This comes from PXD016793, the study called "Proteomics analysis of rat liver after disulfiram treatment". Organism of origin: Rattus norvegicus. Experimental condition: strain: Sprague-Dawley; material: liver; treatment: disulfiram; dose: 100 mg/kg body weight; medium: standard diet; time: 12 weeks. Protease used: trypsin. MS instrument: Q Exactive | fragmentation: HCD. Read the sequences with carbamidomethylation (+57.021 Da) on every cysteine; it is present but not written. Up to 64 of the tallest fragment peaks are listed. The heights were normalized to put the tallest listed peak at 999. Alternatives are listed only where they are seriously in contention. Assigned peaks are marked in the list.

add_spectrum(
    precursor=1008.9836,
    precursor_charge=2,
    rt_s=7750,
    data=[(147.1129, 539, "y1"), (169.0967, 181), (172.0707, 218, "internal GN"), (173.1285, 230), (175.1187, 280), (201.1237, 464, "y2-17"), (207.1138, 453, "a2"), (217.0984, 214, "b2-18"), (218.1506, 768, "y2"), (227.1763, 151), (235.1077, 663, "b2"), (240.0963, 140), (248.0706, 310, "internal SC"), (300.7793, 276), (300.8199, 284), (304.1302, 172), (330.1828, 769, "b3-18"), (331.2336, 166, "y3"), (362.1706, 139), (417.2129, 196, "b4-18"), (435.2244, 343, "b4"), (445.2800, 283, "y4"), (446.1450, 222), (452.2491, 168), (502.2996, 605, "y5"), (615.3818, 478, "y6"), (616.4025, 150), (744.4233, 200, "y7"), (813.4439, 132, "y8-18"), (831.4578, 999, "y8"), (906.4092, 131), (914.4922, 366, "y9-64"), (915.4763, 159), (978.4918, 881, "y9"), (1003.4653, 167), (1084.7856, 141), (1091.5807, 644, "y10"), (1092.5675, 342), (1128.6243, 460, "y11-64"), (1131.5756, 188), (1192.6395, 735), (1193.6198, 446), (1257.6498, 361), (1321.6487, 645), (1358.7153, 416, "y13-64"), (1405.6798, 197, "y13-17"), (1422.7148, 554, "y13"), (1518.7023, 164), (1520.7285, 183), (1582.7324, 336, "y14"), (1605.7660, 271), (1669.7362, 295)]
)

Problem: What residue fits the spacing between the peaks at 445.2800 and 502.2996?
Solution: The two peaks differ by 57.0196; this matches glycine (G), residue mass 57.0215.

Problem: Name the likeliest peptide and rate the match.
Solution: FSLSCTETLM(ox)SELGNIAK
Match probability: 0.99

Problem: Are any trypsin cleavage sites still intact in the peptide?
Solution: No missed sites.